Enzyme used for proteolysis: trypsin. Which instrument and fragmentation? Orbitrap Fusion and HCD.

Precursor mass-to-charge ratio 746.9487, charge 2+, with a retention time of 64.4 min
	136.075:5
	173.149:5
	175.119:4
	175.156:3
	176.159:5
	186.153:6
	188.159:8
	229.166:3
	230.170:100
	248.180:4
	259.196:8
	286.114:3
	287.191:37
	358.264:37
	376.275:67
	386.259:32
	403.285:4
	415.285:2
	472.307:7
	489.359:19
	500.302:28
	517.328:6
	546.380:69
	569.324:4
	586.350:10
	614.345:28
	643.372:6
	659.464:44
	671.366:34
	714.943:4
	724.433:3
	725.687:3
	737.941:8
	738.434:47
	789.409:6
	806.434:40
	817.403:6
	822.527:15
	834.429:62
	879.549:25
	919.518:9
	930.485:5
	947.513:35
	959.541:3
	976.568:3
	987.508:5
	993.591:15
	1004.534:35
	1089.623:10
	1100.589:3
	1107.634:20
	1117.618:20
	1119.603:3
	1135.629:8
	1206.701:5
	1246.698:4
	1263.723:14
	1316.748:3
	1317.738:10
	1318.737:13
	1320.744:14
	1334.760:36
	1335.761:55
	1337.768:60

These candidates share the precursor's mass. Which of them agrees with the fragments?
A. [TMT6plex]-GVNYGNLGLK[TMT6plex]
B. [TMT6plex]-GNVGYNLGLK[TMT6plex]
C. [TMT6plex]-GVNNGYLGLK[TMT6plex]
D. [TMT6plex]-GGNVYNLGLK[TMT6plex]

The answer is C, [TMT6plex]-GVNNGYLGLK[TMT6plex]. b and y ion matches: 14 for A, 12 for B, 18 for C and 10 for D.

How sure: confident
Ions assigned:
ion	m/z
imm. Y	136.075
cleaved tag	230.170
a1	259.196
NNG internal	286.114
b1	287.191
a2	358.264
y1	376.275
b2	386.259
a3	472.307
y2	489.359
b3	500.302
y3	546.380
a4	586.350
b4	614.345
a5	643.372
y4	659.464
b5	671.366
parent-H2O(2+)	737.941
parent-NH3(2+)	738.434
a6	806.434
b6-NH3	817.403
y5	822.527
b6	834.429
y6	879.549
a7	919.518
b7-NH3	930.485
b7	947.513
y7-NH3	976.568
b8-NH3	987.508
y7	993.591
b8	1004.534
a9	1089.623
b9-NH3	1100.589
y8	1107.634
b9	1117.618
y9	1206.701